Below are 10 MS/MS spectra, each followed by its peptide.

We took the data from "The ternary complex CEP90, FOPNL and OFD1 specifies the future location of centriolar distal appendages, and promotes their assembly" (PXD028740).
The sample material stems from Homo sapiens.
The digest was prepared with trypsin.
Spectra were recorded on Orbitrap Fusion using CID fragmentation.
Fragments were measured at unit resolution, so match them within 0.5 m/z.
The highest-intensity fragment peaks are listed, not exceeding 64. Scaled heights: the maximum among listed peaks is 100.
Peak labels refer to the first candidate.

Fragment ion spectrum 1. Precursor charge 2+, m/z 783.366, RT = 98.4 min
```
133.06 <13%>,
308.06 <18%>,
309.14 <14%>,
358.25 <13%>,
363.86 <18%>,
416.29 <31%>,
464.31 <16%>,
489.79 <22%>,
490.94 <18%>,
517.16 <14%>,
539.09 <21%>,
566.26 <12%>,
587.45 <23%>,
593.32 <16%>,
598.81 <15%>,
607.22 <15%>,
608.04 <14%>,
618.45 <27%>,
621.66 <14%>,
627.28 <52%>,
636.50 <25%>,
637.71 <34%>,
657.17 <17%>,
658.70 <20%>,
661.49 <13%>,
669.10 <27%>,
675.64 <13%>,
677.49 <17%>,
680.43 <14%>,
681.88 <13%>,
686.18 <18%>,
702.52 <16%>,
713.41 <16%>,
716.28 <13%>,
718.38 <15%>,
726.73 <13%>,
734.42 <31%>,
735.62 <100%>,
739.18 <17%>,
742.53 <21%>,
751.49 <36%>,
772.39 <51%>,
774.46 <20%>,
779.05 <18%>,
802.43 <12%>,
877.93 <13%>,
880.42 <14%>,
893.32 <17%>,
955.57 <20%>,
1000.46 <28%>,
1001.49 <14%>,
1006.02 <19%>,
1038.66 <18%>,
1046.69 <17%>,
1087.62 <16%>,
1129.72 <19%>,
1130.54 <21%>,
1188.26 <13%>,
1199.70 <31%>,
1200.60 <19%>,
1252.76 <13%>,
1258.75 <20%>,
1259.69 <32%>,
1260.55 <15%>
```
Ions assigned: [(308.06, "b2"), (416.29, "y3"), (566.26, "b4"), (772.39, "y6"), (774.46, "parent-H2O^2"), (1000.46, "y8"), (1001.49, "y8 M+1"), (1129.72, "y9"), (1258.75, "y10")]
Interpretation: FC[Carbamidomethyl]EEDIDQILQR
Posterior probability: 90%
Monoisotopic mass: 1564.7192 Da
Cleavages seen: 5 of 11
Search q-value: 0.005
Protein: Chromodomain-helicase-DNA-binding protein 6 (CHD6, Q8TD26)
Taxon: Homo sapiens
Observed mass: 1564.717 Da
Order not fixed by the main ion series: F1-C2, D5-I6, D7-I9, L10-R12

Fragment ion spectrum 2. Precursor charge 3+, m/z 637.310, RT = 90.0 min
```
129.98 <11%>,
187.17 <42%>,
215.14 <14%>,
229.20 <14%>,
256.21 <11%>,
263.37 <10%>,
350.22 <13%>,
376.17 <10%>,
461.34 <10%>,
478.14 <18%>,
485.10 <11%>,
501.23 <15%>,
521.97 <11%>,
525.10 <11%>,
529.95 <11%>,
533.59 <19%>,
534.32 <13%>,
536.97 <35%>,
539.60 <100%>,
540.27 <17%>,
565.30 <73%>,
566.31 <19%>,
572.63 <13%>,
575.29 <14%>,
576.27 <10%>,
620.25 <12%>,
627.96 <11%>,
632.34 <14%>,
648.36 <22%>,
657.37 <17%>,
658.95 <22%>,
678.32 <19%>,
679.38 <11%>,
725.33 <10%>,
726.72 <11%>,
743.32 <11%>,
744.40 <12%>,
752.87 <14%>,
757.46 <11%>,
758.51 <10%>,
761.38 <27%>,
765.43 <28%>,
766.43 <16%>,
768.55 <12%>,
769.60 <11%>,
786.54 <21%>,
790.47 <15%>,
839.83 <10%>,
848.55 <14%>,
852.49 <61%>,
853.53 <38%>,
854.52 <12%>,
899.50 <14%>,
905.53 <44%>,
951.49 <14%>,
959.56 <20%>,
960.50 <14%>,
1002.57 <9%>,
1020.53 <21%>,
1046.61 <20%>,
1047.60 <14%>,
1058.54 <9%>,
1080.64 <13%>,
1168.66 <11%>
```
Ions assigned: [(187.17, "a2"), (215.14, "b2"), (461.34, "y4-NH3"), (478.14, "y4"), (529.95, "b10^2"), (565.30, "y5"), (566.31, "y5 M+1"), (678.32, "y6"), (725.33, "b7-H2O"), (743.32, "b7"), (761.38, "y14^2"), (765.43, "y7"), (766.43, "y7 M+1"), (848.55, "y16^2"), (852.49, "y8"), (853.53, "y8 M+1"), (951.49, "y9"), (959.56, "b9"), (960.50, "b9 M+1"), (1058.54, "b10"), (1080.64, "y10")]
Interpretation: TISSPAWSEVSSLSDSTR
Posterior probability: 99%
Monoisotopic mass: 1908.9065 Da
Cleavages seen: 10 of 17
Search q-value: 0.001
Protein: Ankyrin repeat domain-containing protein 11 (ANKRD11, Q6UB99)
Taxon: Homo sapiens
Observed mass: 1908.908 Da
Order not fixed by the main ion series: T1-I2, P5-W7, D15-R18

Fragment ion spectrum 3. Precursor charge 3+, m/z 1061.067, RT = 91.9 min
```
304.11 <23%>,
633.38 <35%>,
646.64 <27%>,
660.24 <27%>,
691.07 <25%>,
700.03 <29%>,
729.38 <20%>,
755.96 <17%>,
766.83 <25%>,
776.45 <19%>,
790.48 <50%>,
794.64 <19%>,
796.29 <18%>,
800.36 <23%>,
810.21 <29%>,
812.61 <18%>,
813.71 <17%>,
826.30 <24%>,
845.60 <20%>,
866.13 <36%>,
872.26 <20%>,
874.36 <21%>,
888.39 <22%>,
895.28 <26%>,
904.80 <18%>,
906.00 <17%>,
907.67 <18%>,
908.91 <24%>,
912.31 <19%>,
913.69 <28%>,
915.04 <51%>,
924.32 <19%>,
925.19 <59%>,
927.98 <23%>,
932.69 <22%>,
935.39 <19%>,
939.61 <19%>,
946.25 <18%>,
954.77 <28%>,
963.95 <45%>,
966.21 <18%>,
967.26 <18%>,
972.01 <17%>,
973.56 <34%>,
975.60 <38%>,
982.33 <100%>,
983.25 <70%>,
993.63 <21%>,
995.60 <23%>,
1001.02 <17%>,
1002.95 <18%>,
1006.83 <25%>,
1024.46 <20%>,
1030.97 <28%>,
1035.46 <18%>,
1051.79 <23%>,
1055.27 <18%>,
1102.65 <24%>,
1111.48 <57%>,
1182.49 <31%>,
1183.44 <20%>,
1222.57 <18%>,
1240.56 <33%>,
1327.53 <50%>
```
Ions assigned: [(304.11, "y2"), (660.24, "b5"), (700.03, "y12^2"), (790.48, "b13-H2O^2"), (810.21, "y6"), (874.36, "y15^2"), (925.19, "y7"), (927.98, "b16^2"), (975.60, "y17^2"), (982.33, "y8"), (983.25, "y8 M+1"), (1055.27, "parent-H2O^3"), (1111.48, "y9"), (1240.56, "y10"), (1327.53, "y11")]
Interpretation: DWQDDQSDNQSDYSVASEEGDEDFDER
Posterior probability: 90%
Monoisotopic mass: 3180.1824 Da
Cleavages seen: 11 of 26
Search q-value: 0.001
Protein: Chromodomain-helicase-DNA-binding protein 4 (CHD4, Q14839)
Taxon: Homo sapiens
Observed mass: 3180.179 Da
Order not fixed by the main ion series: D1-D5, Q6-Q10, S11-D12, Y13-V15, E22-D25, E26-R27

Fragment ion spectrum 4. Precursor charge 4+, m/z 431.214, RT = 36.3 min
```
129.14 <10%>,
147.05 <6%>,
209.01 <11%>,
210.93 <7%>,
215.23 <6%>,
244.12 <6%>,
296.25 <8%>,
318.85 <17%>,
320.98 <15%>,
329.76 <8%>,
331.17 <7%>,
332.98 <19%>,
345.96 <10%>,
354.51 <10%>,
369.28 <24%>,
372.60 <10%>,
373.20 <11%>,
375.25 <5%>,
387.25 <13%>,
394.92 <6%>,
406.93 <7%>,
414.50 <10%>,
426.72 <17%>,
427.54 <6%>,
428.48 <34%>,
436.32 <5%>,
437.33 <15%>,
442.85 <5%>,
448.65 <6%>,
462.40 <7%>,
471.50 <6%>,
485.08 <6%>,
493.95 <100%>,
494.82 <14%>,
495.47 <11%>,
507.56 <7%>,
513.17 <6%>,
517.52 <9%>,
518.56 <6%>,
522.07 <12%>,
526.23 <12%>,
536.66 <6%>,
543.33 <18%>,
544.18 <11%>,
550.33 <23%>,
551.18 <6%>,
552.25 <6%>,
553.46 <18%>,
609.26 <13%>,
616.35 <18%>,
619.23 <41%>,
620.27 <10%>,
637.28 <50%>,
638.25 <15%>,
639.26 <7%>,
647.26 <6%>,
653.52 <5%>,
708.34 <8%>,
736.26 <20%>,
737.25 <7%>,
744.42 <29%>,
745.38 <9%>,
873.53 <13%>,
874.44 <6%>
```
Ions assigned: [(129.14, "y1-H2O"), (147.05, "y1"), (329.76, "y8^3"), (373.20, "y3"), (387.25, "b3"), (426.72, "parent-H2O^4"), (428.48, "y7-H2O^2"), (437.33, "y7^2"), (493.95, "y8^2"), (526.23, "b13^3"), (543.33, "y9^2"), (550.33, "b4"), (551.18, "b4 M+1"), (609.26, "a5 or b10-H2O^2"), (616.35, "y5"), (619.23, "b5-H2O"), (637.28, "b5"), (638.25, "b5 M+1"), (708.34, "a6"), (736.26, "b6"), (737.25, "b6 M+1"), (744.42, "y6"), (745.38, "y6 M+1"), (873.53, "y7"), (874.44, "y7 M+1")]
Interpretation: DRDYSVLEKENPEK
Posterior probability: 99%
Monoisotopic mass: 1720.8268 Da
Cleavages seen: 9 of 13
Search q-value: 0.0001
Protein: E3 ubiquitin-protein ligase RBBP6 (RBBP6, Q7Z6E9)
Taxon: Homo sapiens
Observed mass: 1720.827 Da
Order not fixed by the main ion series: D1-D3, E10-N11, P12-E13

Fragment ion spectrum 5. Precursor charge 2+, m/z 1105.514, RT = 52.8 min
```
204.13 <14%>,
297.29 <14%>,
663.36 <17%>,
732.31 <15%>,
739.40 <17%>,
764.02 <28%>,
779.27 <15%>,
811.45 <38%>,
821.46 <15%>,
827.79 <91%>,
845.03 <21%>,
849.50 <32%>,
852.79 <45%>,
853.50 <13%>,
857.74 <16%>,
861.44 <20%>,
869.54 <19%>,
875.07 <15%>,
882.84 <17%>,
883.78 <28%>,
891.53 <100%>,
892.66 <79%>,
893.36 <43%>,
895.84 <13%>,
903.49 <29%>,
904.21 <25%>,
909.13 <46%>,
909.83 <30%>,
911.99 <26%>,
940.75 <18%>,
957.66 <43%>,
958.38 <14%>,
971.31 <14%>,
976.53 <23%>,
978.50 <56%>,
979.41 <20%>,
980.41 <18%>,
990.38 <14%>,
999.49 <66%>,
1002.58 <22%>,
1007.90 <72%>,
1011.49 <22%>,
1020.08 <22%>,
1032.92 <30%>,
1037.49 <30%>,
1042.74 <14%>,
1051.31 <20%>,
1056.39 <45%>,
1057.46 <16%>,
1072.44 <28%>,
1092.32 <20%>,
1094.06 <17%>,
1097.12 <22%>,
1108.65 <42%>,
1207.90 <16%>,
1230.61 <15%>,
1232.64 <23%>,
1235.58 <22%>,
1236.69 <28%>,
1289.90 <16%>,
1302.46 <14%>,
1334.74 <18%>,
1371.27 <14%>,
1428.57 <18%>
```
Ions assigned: [(811.45, "b8-NH3"), (827.79, "y15^2"), (891.53, "y8"), (957.66, "b9-H2O"), (958.38, "b9-NH3"), (978.50, "y9"), (979.41, "y9 M+1"), (999.49, "y18^2"), (1056.39, "y19^2"), (1232.64, "b11"), (1235.58, "y11")]
Interpretation: VLSQEPSSFQESPSTNTESR
Posterior probability: 90%
Monoisotopic mass: 2209.0135 Da
Cleavages seen: 6 of 19
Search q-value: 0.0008
Protein: Chromodomain-helicase-DNA-binding protein 6 (CHD6, Q8TD26)
Taxon: Homo sapiens
Observed mass: 2209.013 Da
Order not fixed by the main ion series: S3-E5, P6-F9, Q10-E11, P13-R20

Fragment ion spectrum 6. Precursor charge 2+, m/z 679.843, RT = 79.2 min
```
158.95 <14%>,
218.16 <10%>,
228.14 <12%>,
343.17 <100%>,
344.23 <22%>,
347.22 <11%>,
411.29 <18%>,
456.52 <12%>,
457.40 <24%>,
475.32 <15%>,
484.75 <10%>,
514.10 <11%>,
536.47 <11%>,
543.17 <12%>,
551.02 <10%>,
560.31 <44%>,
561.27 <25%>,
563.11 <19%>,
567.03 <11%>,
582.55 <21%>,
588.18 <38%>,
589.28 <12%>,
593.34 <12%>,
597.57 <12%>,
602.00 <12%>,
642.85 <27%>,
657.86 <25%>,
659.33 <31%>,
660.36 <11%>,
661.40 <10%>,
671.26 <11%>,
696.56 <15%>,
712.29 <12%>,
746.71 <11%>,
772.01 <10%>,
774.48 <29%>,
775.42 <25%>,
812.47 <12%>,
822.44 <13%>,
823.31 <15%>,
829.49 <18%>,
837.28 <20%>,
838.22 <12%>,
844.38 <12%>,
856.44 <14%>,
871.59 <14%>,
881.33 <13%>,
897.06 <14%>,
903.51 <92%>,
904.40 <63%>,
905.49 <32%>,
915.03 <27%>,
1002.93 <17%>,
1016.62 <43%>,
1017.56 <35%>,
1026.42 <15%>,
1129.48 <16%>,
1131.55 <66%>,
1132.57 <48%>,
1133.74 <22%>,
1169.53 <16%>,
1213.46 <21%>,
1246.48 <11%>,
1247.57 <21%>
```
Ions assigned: [(158.95, "a2"), (343.17, "b4"), (456.52, "b5"), (543.17, "b6"), (903.51, "y8"), (904.40, "y8 M+1"), (1016.62, "y9"), (1017.56, "y9 M+1")]
Interpretation: DAVGLSKDEAPEK
Posterior probability: 85%
Other candidates: none of these (prob. 15%)
Monoisotopic mass: 1357.6725 Da
Cleavages seen: 3 of 12
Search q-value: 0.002
Protein: Glutamate-rich protein 3 (ERICH3, Q5RHP9)
Taxon: Homo sapiens
Observed mass: 1357.671 Da
Order not fixed by the main ion series: D1-G4, K7-K13

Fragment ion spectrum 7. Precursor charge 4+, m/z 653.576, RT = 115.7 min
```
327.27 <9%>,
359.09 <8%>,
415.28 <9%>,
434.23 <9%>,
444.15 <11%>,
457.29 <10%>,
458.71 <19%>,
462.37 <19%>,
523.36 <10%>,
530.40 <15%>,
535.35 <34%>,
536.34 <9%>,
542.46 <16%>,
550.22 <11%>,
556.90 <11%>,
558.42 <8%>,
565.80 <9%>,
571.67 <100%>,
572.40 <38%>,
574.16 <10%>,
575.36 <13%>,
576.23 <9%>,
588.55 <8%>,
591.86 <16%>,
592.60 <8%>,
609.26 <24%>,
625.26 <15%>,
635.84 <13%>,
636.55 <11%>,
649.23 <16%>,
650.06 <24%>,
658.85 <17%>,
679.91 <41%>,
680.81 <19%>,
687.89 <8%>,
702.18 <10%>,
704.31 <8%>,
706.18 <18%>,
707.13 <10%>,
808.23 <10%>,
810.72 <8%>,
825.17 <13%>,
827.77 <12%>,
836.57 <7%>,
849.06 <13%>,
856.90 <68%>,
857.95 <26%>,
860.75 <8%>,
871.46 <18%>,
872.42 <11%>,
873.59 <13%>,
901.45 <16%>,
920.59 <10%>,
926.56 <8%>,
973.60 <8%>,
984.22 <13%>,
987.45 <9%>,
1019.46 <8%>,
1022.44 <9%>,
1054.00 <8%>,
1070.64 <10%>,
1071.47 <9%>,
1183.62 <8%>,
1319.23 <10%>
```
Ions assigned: [(462.37, "y4 or b4"), (535.35, "y10^2"), (571.67, "y16^3"), (575.36, "b5"), (591.86, "y11^2"), (609.26, "y17^3"), (679.91, "y19^3"), (706.18, "y13^2"), (808.23, "y15^2"), (849.06, "b16^2"), (856.90, "y16^2"), (1019.46, "y19^2"), (1183.62, "b11-H2O")]
Interpretation: LSNFLPDLPGM[Oxidation]IDLPGSHDNSSLR
Posterior probability: 90%
Monoisotopic mass: 2610.2748 Da
Cleavages seen: 8 of 23
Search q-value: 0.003
Protein: Mediator of RNA polymerase II transcription subunit 19 (MED19, A0JLT2)
Taxon: Homo sapiens
Observed mass: 2610.275 Da
Order not fixed by the main ion series: L1-L5, P6-D7, G10-M11, I12-D13, P15-G16, S17-R24

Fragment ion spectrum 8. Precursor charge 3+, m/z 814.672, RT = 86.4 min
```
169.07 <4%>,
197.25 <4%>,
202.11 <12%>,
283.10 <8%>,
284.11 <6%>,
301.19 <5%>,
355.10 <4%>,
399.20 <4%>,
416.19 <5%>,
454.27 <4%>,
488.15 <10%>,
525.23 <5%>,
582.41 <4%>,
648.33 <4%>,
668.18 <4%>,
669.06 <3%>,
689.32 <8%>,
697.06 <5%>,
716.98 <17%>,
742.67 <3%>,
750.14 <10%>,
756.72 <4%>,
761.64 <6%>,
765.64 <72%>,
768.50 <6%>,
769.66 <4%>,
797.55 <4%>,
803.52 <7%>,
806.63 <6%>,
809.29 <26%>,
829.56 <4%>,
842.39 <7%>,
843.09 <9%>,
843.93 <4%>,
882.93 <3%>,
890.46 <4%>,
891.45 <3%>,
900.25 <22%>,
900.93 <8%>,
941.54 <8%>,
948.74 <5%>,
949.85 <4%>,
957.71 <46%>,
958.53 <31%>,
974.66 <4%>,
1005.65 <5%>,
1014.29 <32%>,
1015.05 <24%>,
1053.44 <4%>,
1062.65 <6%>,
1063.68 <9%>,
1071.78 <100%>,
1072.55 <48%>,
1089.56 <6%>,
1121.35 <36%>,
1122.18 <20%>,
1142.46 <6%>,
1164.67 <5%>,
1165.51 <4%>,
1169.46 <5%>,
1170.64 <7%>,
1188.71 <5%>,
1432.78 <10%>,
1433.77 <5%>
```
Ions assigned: [(202.11, "b2"), (283.10, "b3-H2O"), (301.19, "b3"), (399.20, "b4-NH3"), (416.19, "b4"), (454.27, "y3"), (525.23, "y4"), (842.39, "y13^2"), (890.46, "y7"), (900.25, "y14^2"), (957.71, "y15^2"), (1014.29, "y16^2"), (1071.78, "y17^2"), (1121.35, "y18^2"), (1164.67, "y19^2")]
Interpretation: NSVDLDDYEEEQDHLDAC[Carbamidomethyl]FK
Posterior probability: 99%
Monoisotopic mass: 2440.9965 Da
Cleavages seen: 10 of 19
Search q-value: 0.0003
Protein: Lysine-specific demethylase PHF2 (PHF2, O75151)
Taxon: Homo sapiens
Observed mass: 2440.994 Da
Order not fixed by the main ion series: Y8-D13, H14-D16, C18-K20

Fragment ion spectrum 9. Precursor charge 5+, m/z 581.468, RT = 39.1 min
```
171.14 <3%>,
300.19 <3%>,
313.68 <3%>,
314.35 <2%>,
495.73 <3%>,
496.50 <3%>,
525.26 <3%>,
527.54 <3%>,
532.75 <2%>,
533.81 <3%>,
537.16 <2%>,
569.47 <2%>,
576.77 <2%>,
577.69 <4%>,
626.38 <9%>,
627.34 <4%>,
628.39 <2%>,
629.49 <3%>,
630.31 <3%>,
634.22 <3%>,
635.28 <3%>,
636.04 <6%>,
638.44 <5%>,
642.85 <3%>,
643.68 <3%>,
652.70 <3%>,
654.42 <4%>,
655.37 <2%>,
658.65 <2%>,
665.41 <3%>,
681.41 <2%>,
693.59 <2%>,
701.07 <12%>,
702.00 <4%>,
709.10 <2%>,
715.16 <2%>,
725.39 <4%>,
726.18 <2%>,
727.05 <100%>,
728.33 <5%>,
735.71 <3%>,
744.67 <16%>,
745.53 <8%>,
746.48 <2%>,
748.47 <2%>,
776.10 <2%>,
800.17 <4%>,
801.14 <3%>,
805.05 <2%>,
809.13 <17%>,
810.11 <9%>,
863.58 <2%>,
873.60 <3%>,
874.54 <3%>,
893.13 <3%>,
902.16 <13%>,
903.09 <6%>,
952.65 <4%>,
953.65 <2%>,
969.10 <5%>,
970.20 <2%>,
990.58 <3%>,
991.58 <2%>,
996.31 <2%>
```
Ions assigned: [(171.14, "b2"), (300.19, "b3"), (525.26, "b6"), (626.38, "y5"), (627.34, "y5 M+1"), (654.42, "b7"), (655.37, "b7 M+1"), (701.07, "y13^2"), (727.05, "y21^3"), (744.67, "y14^2"), (809.13, "y15^2"), (873.60, "y16^2"), (902.16, "y17^2"), (952.65, "y18^2"), (990.58, "y9"), (991.58, "y9 M+1")]
Interpretation: VAEPGAEATSSTGEESGSEHPPAVPMHNK
Posterior probability: 99%
Monoisotopic mass: 2902.3039 Da
Cleavages seen: 13 of 28
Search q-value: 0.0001
Protein: Ribosomal RNA processing protein 1 homolog B (RRP1B, Q14684)
Taxon: Homo sapiens
Observed mass: 2902.304 Da
Order not fixed by the main ion series: V1-A2, P4-A6, T9-S11, G17-H20, P21-V24, P25-K29

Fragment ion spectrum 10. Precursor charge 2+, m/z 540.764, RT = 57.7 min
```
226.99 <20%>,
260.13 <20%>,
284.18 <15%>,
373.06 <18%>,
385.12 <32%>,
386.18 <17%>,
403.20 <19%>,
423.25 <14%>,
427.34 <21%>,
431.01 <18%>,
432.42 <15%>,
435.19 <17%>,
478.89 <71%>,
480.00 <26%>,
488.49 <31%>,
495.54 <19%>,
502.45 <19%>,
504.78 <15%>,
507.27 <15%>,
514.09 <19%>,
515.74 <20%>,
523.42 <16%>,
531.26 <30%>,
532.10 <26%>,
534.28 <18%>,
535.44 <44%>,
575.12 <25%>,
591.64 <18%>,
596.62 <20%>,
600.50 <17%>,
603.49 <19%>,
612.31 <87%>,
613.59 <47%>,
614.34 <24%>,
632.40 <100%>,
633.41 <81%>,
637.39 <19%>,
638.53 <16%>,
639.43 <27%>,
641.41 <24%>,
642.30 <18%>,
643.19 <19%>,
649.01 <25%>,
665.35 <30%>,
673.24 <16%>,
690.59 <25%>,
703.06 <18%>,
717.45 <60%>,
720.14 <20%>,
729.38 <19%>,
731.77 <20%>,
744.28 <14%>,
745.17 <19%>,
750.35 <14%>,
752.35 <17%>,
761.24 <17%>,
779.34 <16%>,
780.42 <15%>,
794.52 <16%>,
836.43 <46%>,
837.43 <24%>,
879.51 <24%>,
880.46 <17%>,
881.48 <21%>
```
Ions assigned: [(226.99, "b2-H2O"), (260.13, "y2"), (284.18, "b3-H2O"), (488.49, "y4"), (575.12, "b6-H2O or y5"), (632.40, "y6"), (779.34, "y7"), (836.43, "y8"), (837.43, "y8 M+1")]
Interpretation: EDGFGSEVIK
Posterior probability: 99%
Monoisotopic mass: 1079.5135 Da
Cleavages seen: 5 of 9
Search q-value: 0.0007
Protein: Zinc finger protein 711 (ZNF711, Q9Y462)
Taxon: Homo sapiens
Observed mass: 1079.513 Da
Order not fixed by the main ion series: E1-D2, G5-S6, E7-V8, I9-K10